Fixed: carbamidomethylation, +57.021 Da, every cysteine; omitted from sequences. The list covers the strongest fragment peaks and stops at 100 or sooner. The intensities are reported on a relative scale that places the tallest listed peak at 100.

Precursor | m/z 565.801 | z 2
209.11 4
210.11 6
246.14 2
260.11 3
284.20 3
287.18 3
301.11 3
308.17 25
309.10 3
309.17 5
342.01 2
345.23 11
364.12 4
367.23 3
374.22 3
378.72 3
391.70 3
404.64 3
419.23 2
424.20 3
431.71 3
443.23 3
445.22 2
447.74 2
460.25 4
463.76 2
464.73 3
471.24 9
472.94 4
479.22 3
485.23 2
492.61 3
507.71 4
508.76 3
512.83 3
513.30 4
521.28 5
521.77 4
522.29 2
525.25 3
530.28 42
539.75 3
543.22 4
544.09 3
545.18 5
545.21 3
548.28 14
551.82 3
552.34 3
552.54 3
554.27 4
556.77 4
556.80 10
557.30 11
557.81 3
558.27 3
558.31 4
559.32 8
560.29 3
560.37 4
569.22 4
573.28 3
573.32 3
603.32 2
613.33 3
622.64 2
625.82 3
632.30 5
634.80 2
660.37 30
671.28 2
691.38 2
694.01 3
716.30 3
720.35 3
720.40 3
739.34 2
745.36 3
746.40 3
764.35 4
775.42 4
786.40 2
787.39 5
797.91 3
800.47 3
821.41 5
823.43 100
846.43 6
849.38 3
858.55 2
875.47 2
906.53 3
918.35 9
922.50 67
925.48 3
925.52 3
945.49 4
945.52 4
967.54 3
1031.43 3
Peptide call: AHVYTVDLGR
ID confidence: very high
Molecular formula: C50H79N15O15
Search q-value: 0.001
Source protein: Polymeric immunoglobulin receptor (PIGR, P81265)
Residues: 137-146
Protein's organism: Bos taurus
Termini: one end was not made by the enzyme
Residues the ladder does not order: L8-R10
Ion assignments:
- b2, 209.11
- b3, 308.17
- y3, 345.23
- y4-NH3, 443.23
- y4, 460.25
- int. YTVD, 479.22
- y9-H2O++, 521.28
- y9-NH3++, 521.77
- y9++, 530.28
- b5-H2O, 554.27
- precursor-H2O++, 556.80
- precursor-NH3++, 557.30
- y5, 559.32
- y6, 660.37
- y7, 823.43
- y8, 922.50

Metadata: Sample: Bos taurus. The sample: material: feces; setting: rewilded free-ranging herd, forest and coastal foraging; extract: microbial cell protein, in-gel tryptic digest. Protease for the digest: trypsin. Note that the instrument was timsTOF Pro.